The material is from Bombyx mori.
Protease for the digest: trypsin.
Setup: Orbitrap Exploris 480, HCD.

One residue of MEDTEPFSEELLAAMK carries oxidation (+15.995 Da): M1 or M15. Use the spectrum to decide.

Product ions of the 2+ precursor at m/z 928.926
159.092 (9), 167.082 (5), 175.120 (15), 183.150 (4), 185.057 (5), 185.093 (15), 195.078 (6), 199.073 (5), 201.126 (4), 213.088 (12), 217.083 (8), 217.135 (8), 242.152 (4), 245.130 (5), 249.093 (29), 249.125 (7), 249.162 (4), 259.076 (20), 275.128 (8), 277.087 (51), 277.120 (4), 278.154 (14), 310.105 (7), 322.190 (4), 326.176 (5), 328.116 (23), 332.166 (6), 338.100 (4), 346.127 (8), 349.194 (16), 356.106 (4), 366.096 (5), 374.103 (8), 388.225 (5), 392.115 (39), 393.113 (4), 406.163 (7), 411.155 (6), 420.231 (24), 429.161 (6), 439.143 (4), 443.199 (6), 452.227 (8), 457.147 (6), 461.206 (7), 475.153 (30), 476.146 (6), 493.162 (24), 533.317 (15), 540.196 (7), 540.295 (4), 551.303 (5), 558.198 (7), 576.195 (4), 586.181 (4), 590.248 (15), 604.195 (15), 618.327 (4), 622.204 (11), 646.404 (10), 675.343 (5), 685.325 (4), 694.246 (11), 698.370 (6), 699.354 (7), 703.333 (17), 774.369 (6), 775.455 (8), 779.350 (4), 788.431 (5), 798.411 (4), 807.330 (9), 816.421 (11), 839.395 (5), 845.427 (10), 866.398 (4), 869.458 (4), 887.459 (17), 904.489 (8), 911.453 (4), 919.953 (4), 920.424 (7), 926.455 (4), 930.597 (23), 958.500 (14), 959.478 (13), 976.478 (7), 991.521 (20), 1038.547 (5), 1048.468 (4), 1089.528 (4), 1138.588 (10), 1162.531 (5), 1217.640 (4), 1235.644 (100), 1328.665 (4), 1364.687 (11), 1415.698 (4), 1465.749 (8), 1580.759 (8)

The modification resides on M1; written in full, M[Oxidation]EDTEPFSEELLAAMK. M1 fits b(2) at 277.087, b(3) at 392.115 and y(11) at 1235.644; the alternative, M15, fails to.

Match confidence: 99%
Marked peaks: internal DT-H2O 199.073 | b(2)-CH4SO 213.088 | internal DT 217.083 | internal PF-CO 217.135 | internal PF 245.130 | a(2) 249.093 | b(2)-H2O 259.076 | b(2) 277.087 | y(2) 278.154 | b(3)-CH4SO 328.116 | y(3)-NH3 332.166 | internal EDT 346.127 | y(3) 349.194 | b(3)-H2O 374.103 | b(3) 392.115 | y(4) 420.231 | internal EPFS 461.206 | b(4)-H2O 475.153 | b(4) 493.162 | y(5) 533.317 | internal PFSEE 590.248 | b(5)-H2O 604.195 | y(11)++ 618.327 | b(5) 622.204 | y(6) 646.404 | internal PFSEEL 703.333 | y(7) 775.455 | y(8)-NH3 887.459 | y(8) 904.489 | prec-NH3++ 920.424 | y(9) 991.521 | y(10) 1138.588 | y(11)-H2O 1217.640 | y(11) 1235.644 | y(12) 1364.687 | y(13) 1465.749 | y(14) 1580.759